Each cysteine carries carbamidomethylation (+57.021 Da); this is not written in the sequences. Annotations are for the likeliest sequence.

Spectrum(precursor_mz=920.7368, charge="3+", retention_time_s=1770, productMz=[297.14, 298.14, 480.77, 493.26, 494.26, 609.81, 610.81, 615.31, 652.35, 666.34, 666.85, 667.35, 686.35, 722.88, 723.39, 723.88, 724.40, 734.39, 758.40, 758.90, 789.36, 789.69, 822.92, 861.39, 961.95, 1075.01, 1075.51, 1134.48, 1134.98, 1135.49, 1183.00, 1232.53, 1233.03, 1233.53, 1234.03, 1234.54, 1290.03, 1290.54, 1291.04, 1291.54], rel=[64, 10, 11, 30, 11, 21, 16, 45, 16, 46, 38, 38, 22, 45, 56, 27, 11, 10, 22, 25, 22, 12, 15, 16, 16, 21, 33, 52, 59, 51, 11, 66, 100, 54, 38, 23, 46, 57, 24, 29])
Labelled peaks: 297.14 y2, 480.77 b8²⁺, 493.26 y4, 494.26 y4 isotope, 609.81 b10²⁺, 666.34 b11²⁺, 722.88 b12²⁺, 723.39 y6, 734.39 b6, 758.40 b13²⁺, 789.36 b20³⁺, 822.92 b14²⁺, 961.95 b16²⁺, 1134.98 b19²⁺, 1183.00 b20²⁺, 1233.03 b21²⁺, 1290.54 b22²⁺
Call: KHLEPEPEEEIIAEDYDDDPVDY
Certainty: almost certain
Intensity explained: 46%
Protein: Polyglutamine-binding protein 1 (PQBP1, O60828)
Residues: 18-40
Taxon: Homo sapiens
Precursor neutral mass: 2759.189 Da
Order not fixed by the main ion series: K1-E6, P7-E8, D15-Y16

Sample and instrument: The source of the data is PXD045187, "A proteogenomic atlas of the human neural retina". Organism(s): Homo sapiens. Experimental condition: material: neural retina; clinical group: healthy (no visual impairment). Proteolytic enzyme: chymotrypsin. The instrument used was timsTOF Pro 2. Fragment m/z values are accurate only to about 0.5.